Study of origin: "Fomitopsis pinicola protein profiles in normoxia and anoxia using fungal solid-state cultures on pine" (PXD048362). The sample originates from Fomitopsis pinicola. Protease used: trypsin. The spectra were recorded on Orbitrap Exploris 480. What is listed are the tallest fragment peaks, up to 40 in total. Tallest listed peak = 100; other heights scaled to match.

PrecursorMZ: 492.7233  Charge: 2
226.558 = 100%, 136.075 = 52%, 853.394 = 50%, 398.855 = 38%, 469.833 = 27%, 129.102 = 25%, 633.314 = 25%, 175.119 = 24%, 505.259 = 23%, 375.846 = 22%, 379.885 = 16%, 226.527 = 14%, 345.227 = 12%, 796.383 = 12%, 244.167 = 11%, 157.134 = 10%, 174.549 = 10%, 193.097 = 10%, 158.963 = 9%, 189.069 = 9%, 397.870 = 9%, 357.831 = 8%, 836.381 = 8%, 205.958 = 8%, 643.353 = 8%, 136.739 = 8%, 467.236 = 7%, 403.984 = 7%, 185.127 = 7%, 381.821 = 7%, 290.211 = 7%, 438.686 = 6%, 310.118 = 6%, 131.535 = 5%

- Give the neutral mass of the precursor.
  A neutral mass of 983.432 Da follows from (m/z − 1.00728) × 2.

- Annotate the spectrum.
  y1 +R	175.12
y3 +AV	345.23
y4 +C[+57.0215]	505.26
y5 +Q	633.31
y6 +Y	796.38
y7 +G	853.39
b2 +MG	189.07
y7-NH3	836.38
imm Y	136.08

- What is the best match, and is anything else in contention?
  * MGYQC[+57.0215]AVR 0.99